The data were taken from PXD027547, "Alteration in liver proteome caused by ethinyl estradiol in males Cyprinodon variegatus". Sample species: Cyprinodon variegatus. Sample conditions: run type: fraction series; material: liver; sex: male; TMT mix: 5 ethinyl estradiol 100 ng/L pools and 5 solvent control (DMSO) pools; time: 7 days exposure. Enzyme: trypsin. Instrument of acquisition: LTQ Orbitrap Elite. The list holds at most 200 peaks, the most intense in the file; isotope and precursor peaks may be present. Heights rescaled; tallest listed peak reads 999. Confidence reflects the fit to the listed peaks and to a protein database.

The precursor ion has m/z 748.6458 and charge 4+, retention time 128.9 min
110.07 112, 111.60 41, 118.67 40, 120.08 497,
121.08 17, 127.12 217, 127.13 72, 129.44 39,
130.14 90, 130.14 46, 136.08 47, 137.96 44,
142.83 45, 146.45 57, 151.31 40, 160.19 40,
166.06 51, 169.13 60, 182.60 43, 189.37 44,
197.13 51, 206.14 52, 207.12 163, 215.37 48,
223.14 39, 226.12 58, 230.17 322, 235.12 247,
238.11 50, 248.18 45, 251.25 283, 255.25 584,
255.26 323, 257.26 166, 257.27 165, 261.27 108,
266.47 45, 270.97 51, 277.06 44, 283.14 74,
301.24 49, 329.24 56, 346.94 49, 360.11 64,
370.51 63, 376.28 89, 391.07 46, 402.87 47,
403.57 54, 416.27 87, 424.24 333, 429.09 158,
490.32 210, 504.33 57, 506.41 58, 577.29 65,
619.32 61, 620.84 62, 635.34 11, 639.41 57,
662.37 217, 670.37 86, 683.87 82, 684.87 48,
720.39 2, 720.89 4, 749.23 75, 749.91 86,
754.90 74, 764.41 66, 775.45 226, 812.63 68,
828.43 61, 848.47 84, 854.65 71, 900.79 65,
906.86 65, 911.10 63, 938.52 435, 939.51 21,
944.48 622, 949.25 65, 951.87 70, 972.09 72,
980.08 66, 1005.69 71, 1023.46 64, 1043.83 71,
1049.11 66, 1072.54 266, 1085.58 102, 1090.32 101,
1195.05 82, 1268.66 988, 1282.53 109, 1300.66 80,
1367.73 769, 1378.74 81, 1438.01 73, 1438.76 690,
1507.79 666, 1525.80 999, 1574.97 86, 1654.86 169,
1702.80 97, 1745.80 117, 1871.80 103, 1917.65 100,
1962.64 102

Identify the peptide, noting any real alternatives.
(tmt)-VSPC(cam)RN(deam)GAPVVASFPHFYLGDNK(tmt)
P(correct): 98%

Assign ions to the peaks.
110.07 -> imm(H); 120.08 -> imm(F); 121.08 -> imm(F) M+1; 127.12 -> tag reporter; 127.13 -> tag reporter; 130.14 -> tag reporter; 130.14 -> tag reporter; 136.08 -> imm(Y); 169.13 -> int(PV-CO); 197.13 -> int(PV); 207.12 -> int(PH-CO); 226.12 -> int(GAP); 230.17 -> intact tag; 235.12 -> int(PH); 301.24 -> a(1); 329.24 -> b(1); 376.28 -> y(1); 416.27 -> b(2); 490.32 -> y(2); 662.37 -> y(4); 754.90 -> b(13)-NH3++; 775.45 -> y(5); 828.43 -> b(14)-NH3++; 938.52 -> y(6); 939.51 -> y(6) M+1; 944.48 -> b(6); 1072.54 -> b(8); 1085.58 -> y(7); 1268.66 -> b(10); 1367.73 -> b(11); 1438.76 -> b(12); 1507.79 -> b(13)-H2O; 1525.80 -> b(13); 1654.86 -> b(14)-H2O

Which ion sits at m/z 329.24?
The signal at m/z 329.24 corresponds to b(1), namely the first residue (V), charge 1+.

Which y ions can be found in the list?
y1, y2, y4, y5, y6 and y7.